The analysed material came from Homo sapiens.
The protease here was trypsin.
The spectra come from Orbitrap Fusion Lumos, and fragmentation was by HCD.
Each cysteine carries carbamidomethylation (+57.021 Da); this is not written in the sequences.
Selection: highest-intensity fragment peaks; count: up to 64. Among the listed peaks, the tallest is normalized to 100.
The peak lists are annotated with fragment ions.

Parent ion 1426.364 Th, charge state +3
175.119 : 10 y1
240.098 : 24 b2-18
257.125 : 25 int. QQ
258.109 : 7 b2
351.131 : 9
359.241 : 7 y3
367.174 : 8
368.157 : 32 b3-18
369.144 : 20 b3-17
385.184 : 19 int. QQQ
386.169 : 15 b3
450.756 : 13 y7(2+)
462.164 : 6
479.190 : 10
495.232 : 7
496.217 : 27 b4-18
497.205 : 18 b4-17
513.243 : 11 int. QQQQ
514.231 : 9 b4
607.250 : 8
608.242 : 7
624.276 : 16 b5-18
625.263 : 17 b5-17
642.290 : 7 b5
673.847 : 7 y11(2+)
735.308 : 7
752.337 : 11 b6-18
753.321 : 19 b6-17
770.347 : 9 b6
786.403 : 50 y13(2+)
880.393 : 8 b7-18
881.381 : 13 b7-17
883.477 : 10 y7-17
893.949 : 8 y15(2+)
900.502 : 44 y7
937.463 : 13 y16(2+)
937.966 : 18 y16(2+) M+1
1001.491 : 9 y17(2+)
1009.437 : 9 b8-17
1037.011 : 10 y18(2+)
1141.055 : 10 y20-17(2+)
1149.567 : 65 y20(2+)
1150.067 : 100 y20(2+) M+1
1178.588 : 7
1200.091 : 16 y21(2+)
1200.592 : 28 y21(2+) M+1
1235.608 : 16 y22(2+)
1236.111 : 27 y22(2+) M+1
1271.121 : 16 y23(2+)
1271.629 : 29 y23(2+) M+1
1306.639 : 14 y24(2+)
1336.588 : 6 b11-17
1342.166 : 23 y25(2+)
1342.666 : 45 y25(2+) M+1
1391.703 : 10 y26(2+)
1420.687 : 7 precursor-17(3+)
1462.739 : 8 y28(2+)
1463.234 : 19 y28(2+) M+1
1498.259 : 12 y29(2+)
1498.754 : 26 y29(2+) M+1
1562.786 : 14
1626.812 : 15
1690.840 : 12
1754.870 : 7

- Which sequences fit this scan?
  QEQQQQQQQQAAAVAAAATPQAQSSQPQSMLDQQRELAR [99%]

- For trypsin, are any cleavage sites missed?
  1 altogether: after R35.

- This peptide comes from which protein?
  Bromodomain-containing protein 4 (BRD4, O60885), residues 1291 to 1329.

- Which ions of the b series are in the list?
  b2, b3, b4, b5 and b6.

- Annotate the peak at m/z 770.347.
  Identity of m/z 770.347: b6 - the first 6 residues (QEQQQQ), charge 1+.